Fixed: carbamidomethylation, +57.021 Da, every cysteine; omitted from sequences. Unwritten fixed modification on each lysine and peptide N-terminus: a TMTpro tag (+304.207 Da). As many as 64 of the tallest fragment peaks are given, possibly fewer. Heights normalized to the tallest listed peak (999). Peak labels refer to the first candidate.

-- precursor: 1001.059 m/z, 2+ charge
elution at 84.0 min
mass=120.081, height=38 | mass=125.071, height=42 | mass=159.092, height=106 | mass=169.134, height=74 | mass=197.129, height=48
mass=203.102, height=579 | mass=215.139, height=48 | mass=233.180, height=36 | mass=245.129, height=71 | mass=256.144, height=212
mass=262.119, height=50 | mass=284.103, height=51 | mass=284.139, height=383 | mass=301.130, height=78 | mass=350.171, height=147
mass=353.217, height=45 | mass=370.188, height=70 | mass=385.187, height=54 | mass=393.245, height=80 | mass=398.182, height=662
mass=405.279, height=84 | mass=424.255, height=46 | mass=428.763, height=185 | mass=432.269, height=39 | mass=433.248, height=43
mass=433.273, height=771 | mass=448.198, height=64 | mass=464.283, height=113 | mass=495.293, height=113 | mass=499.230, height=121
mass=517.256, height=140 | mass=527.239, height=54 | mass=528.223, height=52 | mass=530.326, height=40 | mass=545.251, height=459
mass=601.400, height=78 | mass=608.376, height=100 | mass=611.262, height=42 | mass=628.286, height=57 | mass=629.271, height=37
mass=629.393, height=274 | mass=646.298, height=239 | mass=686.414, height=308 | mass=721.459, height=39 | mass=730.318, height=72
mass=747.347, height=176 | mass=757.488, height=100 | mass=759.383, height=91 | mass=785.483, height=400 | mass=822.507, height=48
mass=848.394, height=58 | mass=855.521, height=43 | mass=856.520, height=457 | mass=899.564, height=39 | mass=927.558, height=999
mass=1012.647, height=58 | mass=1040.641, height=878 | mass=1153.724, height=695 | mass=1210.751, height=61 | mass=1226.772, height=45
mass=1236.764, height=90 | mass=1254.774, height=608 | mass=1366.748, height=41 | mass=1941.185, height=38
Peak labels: [(927.558, "b7"), (1040.641, "b8"), (433.273, "b1"), (1153.724, "b9"), (398.182, "int PWN"), (1254.774, "b10"), (203.102, "y2"), (545.251, "int PWNF"), (856.520, "b6"), (785.483, "b5"), (284.139, "int PW"), (686.414, "b4"), (629.393, "b3"), (256.144, "int PW-CO"), (747.347, "y6"), (350.171, "y3"), (499.230, "int TPWN"), (495.293, "int PVGVAA"), (159.092, "immonium W"), (757.488, "a5"), (1236.764, "b10-H2O"), (405.279, "a1"), (601.400, "a3"), (301.130, "int WN"), (169.134, "int PV-CO"), (730.318, "y6-NH3"), (245.129, "int FP"), (448.198, "int WNF"), (1012.647, "a8"), (848.394, "y7"), (385.187, "int TPW"), (262.119, "int NF"), (215.139, "int IT"), (197.129, "int PV"), (424.255, "int PVGVA"), (1226.772, "a10"), (353.217, "int PVGV"), (530.326, "b2"), (899.564, "a7"), (120.081, "immonium F")]
Best match: QPVGVAAIITPWNFPS - 99%
Calculated mass: 2000.1056 Da; Matched intensity: 85%; Bond coverage: 12 of 15; Organism: Mus musculus; Observed mass: 2000.103 Da; Residues whose order the peaks leave open: P11-N13, P15-S16

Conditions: Sample from Mus musculus. Conditions of this sample: extract: streptavidin-enriched biotinylated proteins; fraction: fraction 11. The digesting enzyme was trypsin. Fragmentation = HCD.